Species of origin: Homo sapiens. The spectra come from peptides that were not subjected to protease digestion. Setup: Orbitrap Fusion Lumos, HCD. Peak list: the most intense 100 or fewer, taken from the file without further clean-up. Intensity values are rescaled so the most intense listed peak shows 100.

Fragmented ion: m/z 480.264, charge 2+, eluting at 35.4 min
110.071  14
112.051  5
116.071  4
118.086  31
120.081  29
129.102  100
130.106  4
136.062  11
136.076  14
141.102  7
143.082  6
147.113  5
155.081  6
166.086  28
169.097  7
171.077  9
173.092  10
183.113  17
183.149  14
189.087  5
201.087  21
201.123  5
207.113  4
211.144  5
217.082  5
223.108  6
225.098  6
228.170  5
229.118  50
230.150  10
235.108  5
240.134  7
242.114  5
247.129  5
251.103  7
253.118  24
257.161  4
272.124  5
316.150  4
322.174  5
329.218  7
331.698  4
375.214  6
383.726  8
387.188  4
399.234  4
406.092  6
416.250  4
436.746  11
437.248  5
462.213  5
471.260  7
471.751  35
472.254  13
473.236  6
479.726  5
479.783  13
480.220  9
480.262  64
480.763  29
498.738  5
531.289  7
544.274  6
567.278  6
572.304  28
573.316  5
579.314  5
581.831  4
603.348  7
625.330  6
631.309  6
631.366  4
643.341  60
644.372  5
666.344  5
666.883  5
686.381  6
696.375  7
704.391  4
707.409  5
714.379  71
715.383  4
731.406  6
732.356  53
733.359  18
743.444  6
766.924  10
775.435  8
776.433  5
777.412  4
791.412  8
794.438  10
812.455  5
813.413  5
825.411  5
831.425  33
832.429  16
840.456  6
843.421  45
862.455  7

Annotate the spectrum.
120.081 → imm F
136.076 → imm Y
166.086 → y1+
211.144 → b2-NH3+
228.170 → b2+
235.108 → y2-H2O+
253.118 → y2+
329.218 → b3+
416.250 → int VTKS
471.260 → prec-H2O++
471.751 → prec-NH3++
472.254 → prec-NH3++ iso1
480.262 → prec++
480.763 → prec++ iso1
631.309 → y5+
707.409 → b6+
732.356 → y6+
733.359 → y6+ iso1
777.412 → b7-NH3+
794.438 → b7+
813.413 → y7-H2O+
831.425 → y7+
832.429 → y7+ iso1

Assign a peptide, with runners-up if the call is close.
- KVTKSYSF, 0.95

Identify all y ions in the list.
y1, y2, y5, y6 and y7.

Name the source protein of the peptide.
Nicotinamide phosphoribosyltransferase (NAMPT, P43490), residues 466 to 473.